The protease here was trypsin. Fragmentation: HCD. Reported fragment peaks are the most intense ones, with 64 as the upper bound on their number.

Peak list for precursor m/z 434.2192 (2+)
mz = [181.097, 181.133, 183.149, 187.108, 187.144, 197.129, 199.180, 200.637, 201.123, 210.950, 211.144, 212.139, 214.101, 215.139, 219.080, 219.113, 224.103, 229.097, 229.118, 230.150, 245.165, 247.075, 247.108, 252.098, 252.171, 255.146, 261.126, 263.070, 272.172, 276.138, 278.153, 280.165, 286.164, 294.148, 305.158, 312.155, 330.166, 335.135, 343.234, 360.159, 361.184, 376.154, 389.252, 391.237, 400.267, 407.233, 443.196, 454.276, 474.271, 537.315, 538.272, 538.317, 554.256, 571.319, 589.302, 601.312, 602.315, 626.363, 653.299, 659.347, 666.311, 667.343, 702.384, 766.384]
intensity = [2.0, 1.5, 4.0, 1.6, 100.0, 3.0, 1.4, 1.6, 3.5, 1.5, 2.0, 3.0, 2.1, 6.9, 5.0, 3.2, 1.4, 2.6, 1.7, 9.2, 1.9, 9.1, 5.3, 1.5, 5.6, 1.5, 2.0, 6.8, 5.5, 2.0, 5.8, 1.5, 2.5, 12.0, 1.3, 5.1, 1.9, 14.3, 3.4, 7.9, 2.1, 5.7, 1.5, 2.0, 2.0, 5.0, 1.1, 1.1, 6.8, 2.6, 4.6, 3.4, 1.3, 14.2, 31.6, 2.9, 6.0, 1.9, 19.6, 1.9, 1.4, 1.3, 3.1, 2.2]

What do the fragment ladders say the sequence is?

Taking the precursor at m/z 434.2192 with its charge of 2+, we get a neutral mass of 866.424 Da.

For the y series, read from the C-terminus and start from water plus a proton (19.018):
y2 294.148: +275.130 = a gap that fits F + Q, or K + M(+15.99) (order open)
y3 407.233: +113.085 = L/I
y4 538.272: +131.039 = M
y5 653.299: +115.027 = D
y6 766.384: +113.085 = L/I
Step from the last y ion to MH+: 101.05 = T

b ions in order from the N-terminus, measured from a proton (1.007):
b2 215.139: +214.132 = a gap that fits L/I + T (order open)
b3 330.166: +115.027 = D

What the steps support is TLDML[275.130]; they leave the rest open. L stands for leucine or isoleucine, which have the same mass.

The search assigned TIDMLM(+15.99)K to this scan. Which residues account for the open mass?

Gap 275.130 -> M(+15.99)K (275.130)
The peptide's calculated mass is 866.424 Da.

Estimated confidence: fairly high, 95%
Alternative assignments: TIDM(+15.99)LMK, very low, 5%
Assigned peaks (top candidate): a2 (187.144), y5-CH4SO (589.302), y5 (653.299), y2 (294.148), y2-CH4SO (230.150), internal-DM (247.075), internal-IDM (360.159), b2 (215.139), y4-CH4SO (474.271), b3-H2O (312.155), y3 (407.233), internal-DM-CO (219.080), y4 (538.272), internal-ID-CO (201.123), y3-CH4SO (343.234), y6-CH4SO (702.384), b2-H2O (197.129), y6 (766.384), y2-H2O (276.138), y4-NH3(2+) (261.126), b3 (330.166), internal-ID (229.118), b4-H2O (443.196)